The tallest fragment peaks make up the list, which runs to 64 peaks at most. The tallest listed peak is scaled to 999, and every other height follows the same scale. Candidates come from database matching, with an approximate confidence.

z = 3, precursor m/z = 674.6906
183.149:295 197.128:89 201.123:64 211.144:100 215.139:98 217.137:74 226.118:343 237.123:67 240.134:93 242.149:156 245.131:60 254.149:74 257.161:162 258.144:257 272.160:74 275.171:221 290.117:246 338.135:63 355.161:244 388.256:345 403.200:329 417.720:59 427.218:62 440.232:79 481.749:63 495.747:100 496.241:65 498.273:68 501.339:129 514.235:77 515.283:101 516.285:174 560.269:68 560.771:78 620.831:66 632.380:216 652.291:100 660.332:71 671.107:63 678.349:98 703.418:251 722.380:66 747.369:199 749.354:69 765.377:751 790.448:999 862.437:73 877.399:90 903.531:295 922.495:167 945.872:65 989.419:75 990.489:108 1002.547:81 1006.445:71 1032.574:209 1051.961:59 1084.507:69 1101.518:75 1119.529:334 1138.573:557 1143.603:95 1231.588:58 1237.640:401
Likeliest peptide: IGDKTYSPQEISAMILQK
Probability correct: 99%
Next best: nothing close
PTMs: none
Elemental formula: C89H148N22O29S
Neutral mass: 2021.050 Da
Order not shown by the fragments: I1-T5, Q17-K18
Interpreted peaks: 201.123 = int. IS, 217.137 = int. MI-CO, 226.118 = int. PQ, 242.149 = int. LQ, 245.131 = int. MI, 254.149 = int. ISA-H2O, 257.161 = y2-H2O, 258.144 = b5(2+), 272.160 = int. ISA, 275.171 = y2, 290.117 = int. SAM, 355.161 = int. PQE, 388.256 = y3, 403.200 = int. ISAM, 495.747 = b9(2+), 501.339 = y4, 515.283 = b5, 560.269 = b10(2+), 560.771 = b10(2+) iso1, 620.831 = y11-NH3(2+), 632.380 = y5, 660.332 = b12(2+), 678.349 = b6, 703.418 = y6, 747.369 = b7-H2O, 765.377 = b7, 790.448 = y7, 862.437 = b8, 903.531 = y8, 990.489 = b9, 1032.574 = y9, 1101.518 = b10-H2O, 1119.529 = b10, 1143.603 = y10-NH3

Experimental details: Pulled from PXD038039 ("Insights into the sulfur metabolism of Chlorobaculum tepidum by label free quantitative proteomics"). Taxon: Chlorobaculum tepidum TLS. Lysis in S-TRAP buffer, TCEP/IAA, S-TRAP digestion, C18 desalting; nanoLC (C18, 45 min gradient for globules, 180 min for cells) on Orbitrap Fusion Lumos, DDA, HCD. Protease for the digest: trypsin. Note that fragmentation was by HCD.